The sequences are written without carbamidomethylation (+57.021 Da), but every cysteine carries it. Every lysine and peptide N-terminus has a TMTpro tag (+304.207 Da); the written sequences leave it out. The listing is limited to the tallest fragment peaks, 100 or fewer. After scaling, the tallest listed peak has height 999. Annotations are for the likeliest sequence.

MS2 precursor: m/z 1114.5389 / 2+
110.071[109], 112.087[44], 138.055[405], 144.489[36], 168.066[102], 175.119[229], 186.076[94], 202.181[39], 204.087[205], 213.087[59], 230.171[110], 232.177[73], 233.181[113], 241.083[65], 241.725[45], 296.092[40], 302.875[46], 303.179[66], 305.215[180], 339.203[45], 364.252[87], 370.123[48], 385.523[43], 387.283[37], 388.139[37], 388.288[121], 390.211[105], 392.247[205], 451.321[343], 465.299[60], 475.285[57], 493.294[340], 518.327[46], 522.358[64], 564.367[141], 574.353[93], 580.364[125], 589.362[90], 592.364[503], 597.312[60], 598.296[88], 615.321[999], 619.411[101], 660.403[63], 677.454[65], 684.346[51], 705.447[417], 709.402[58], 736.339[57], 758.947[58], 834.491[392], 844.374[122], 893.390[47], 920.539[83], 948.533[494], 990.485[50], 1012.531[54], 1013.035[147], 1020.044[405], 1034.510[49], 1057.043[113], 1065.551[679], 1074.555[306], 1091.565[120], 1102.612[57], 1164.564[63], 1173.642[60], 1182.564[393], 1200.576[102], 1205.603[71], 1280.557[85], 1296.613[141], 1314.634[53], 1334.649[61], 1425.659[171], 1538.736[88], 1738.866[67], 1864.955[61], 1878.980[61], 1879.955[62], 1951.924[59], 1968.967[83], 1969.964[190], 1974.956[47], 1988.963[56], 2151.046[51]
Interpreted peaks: 175.119 [y1+]; 303.179 [y2+]; 390.211 [y3+]; 615.321 [y5+]; 1280.557 [y11+]; 392.247 [b1+]; 493.294 [b2+]; 592.364 [b3+]; 705.447 [b4+]; 834.491 [b5+]; 948.533 [b6+]; 1102.612 [b8+]; 1173.642 [b9+]; 597.312 [y5-H2O+]; 598.296 [y5-NH3+]; 684.346 [y6-H3PO4+]; 844.374 [y7-H3PO4+]; 1182.564 [y11-H3PO4+]; 1296.613 [y12-H3PO4+]; 1425.659 [y13-H3PO4+]; 1538.736 [y14-H3PO4+]; 1738.866 [y16-H3PO4+]; 475.285 [b2-H2O+]; 574.353 [b3-H2O+]; 364.252 [a1+]; 465.299 [a2+]; 564.367 [a3+]; 677.454 [a4+]; 920.539 [a6+]; 1065.551 [p-H3PO4++]; 339.203 [int(PGAL)]; 112.087 [imm(R-NH3)]; 305.215 [intact tag]
Hits:
* STVIENPGALCS[Phospho]PQSQR: very high
Modified residues: phosphorylation on S12; Calculated mass: 2227.0629 Da; Error: +0.2 ppm; Explained intensity: 56%; Bond coverage: 12 of 16; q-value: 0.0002; Protein match: Tyrosine-protein kinase FRK (FRK, P42685); Neutral mass: 2227.063 Da

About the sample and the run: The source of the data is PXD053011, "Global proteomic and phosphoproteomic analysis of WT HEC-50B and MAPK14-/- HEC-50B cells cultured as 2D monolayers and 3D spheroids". This sample is of Homo sapiens origin. Sample details: strain: HEC-50B; material: cells; time: 12 days culture; extract: phosphopeptides (Fe-NTA enrichment); mixed conditions: wild type and MAPK14 knockout, 2D monolayer and 3D spheroid; fraction: 1. Digested with trypsin. Spectra from Orbitrap Exploris 480, fragmentation method HCD.